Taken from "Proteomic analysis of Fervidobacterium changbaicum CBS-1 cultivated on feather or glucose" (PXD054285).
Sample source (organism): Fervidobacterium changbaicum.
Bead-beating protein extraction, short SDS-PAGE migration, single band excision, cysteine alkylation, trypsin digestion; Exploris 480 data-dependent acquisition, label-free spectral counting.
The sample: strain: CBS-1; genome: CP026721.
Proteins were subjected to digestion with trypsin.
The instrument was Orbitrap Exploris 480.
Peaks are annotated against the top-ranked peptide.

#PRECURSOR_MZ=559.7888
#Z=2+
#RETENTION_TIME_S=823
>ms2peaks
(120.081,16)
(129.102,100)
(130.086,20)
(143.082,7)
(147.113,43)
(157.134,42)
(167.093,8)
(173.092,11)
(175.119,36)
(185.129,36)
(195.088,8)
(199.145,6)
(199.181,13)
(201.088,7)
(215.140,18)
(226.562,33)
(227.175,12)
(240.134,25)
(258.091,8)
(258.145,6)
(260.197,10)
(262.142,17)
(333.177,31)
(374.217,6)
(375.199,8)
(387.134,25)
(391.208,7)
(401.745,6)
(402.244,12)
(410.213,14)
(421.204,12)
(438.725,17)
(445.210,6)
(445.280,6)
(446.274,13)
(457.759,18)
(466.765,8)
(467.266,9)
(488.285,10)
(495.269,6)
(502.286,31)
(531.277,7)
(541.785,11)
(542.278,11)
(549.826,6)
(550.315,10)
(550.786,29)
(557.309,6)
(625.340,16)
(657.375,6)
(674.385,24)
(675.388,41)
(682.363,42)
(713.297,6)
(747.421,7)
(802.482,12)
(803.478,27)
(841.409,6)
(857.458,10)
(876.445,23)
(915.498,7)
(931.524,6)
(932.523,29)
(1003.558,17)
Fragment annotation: 175.12 = y1 +R; 375.20 = y3 +AE; 488.29 = y4 +L; 625.34 = y5 +H; 682.36 = y6 +G; 410.21 = y7^2 +H; 876.45 = y8 +G; 438.73 = y8^2; 495.27 = y9^2 +I; 215.14 = a2; 550.79 = precursor-H2O^2
ID: EIGHGHLAER
Est. probability: 99%
Also possible: none found
Mods: none
Calculated monoisotopic mass: 1117.5629 Da
Error: +0.2 ppm
Bonds covered: 8 of 9
Organism: Fervidobacterium changbaicum
Observed mass: 1117.563 Da
Order not fixed by the main ion series: A8-E9
Looks chimeric with: LAEKTQGQLK, charge 2, m/z 558.32; its peaks: 147.11 = y1; 185.13 = b2; 260.20 = y2; 445.28 = y4; 674.39 = y6; 802.48 = y7; 931.52 = y8